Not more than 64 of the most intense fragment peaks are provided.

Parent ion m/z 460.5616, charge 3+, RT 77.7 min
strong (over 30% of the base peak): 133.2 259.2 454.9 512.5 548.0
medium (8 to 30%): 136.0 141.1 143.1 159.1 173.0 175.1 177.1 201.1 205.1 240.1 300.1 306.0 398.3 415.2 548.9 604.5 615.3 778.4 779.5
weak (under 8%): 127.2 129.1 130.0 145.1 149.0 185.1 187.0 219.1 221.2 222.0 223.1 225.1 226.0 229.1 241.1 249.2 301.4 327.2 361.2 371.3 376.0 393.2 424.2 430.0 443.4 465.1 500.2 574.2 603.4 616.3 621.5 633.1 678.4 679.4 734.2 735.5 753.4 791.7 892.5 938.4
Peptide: DGLADIYDRWR, 99%
Modified residues: none
Elemental formula: C61H90N18O19
Theoretical neutral mass: 1378.6630 Da
Matched intensity: 39%
Protein's organism: Mycolicibacterium smegmatis
Order not fixed by the main ion series: D1-G2, D5-I6, Y7-D8
Fragment ions: imm Y = 136.0, a2+ = 145.1, imm W = 159.1, b2+ = 173.0, y1+ = 175.1, y3++ = 259.2, y2+ = 361.2, y5++ = 398.3, y7++ = 512.5, y8++ = 548.0, b10++ = 603.4, y9++ = 604.5, y4-NH3+ = 615.3, y4-NH3+ isotope = 616.3, y5-NH3+ = 778.4, y5-NH3+ isotope = 779.5

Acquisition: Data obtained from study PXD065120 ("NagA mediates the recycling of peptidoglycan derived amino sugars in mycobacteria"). The sample was taken from Mycolicibacterium smegmatis. Recorded for this sample: material: whole cells; medium: Middlebrook 7H9; time: mid-exponential phase (OD600 0.8); genotype: nagA deletion mutant. Protease for the digest: trypsin. Spectra were acquired on Orbitrap Fusion. Fragment masses are of low resolution, good to about 0.5 m/z.